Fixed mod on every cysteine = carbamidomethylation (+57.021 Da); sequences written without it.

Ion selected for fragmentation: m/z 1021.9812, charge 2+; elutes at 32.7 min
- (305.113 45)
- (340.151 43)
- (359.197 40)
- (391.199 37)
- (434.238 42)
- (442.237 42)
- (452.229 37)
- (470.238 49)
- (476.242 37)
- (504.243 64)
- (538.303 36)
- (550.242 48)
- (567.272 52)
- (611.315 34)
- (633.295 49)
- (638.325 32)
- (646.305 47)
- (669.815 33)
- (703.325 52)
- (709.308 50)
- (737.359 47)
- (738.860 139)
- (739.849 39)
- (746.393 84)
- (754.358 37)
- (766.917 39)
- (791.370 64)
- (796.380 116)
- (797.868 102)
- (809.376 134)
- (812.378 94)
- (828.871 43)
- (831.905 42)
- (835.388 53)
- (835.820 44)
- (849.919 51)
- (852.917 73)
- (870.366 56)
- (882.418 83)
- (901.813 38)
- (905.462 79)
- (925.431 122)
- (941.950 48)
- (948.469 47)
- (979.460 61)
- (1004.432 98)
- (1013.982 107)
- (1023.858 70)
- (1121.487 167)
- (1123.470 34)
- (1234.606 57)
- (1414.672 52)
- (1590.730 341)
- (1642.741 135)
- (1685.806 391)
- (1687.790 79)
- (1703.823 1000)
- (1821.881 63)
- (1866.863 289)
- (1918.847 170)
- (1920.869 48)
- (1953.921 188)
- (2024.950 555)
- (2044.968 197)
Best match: LTGSYYHNANLGNANIYSA, confident, 99%
Calculated mass: 2041.9494 Da
Precursor error: -0.7 ppm
Share of listed intensity explained: 50%
Bonds covered: 10 of 18
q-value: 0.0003
Protein: Porin (SAMN05444388_101124, A0A1M5FVJ1)
Measured neutral mass: 2041.948 Da
Residues the ladder does not order: L1-S4, Y5-N10
Fragment annotation: [(340.151, "y3"), (359.197, "b4"), (391.199, "int NIY"), (504.243, "b5-H2O"), (550.242, "y5-NH3"), (567.272, "y5"), (638.325, "y6"), (646.305, "b12 2+"), (703.325, "b13 2+"), (738.860, "b14 2+"), (791.370, "y8-H2O"), (809.376, "y8"), (925.431, "b17-NH3 2+"), (1121.487, "b10"), (1234.606, "b11"), (1590.730, "b15"), (1685.806, "b16-H2O"), (1703.823, "b16"), (1866.863, "b17"), (1953.921, "b18")]

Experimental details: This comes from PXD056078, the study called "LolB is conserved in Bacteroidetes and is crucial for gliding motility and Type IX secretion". The sample was sourced from Flavobacterium johnsoniae. Cleavage enzyme: trypsin. Recorded on timsTOF Pro.